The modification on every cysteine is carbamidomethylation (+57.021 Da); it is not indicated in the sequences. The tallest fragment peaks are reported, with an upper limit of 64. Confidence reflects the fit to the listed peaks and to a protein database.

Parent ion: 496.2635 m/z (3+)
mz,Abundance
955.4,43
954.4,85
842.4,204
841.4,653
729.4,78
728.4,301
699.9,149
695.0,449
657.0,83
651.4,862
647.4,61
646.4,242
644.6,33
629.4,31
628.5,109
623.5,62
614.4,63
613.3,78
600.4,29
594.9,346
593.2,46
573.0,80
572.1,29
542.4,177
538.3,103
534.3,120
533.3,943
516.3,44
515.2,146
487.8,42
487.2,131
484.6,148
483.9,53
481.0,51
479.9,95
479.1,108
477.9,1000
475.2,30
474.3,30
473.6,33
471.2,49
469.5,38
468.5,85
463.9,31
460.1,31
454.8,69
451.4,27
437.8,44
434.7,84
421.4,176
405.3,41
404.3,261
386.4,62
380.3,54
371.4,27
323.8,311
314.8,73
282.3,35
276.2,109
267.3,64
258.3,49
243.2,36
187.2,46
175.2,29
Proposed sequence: IQELEDLLEQTR
Probability correct: 0.99
Could also be: n/a
PTMs: none; Monoisotopic mass: 1485.7675 Da; Precursor error: +0.8 ppm; Bond coverage: 8 of 11; Protein's organism: Magallana gigas
Peak identities: 477.9 (b(8)++), 533.3 (y(4)+), 841.4 (b(7)+), 323.8 (y(5)++), 728.4 (b(6)+), 404.3 (y(3)+), 646.4 (y(5)+), 842.4 (b(7)+ M+1), 542.4 (b(9)++), 421.4 (b(7)++), 515.2 (y(4)-H2O+), 534.3 (y(4)+ M+1), 276.2 (y(2)+), 954.4 (b(8)+), 657.0 (b(11)++), 613.3 (b(5)+), 729.4 (b(6)+ M+1), 623.5 (y(10)++), 647.4 (y(5)+ M+1), 380.3 (y(6)++), 437.8 (y(7)++), 955.4 (b(8)+ M+1), 405.3 (y(3)+ M+1), 175.2 (y(1)+)

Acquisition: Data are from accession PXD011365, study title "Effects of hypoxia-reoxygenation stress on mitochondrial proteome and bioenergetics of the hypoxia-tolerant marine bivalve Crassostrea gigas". The origin of the sample is Magallana gigas. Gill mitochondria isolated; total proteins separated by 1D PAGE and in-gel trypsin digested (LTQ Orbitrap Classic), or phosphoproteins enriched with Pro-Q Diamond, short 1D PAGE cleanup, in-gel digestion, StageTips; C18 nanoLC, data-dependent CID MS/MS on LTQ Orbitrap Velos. Conditions of this sample: material: gill mitochondria; extract: phosphoprotein-enriched mitochondrial proteins. Protein digestion was performed with trypsin. Low-resolution MS/MS; allow 0.5 m/z on fragment masses.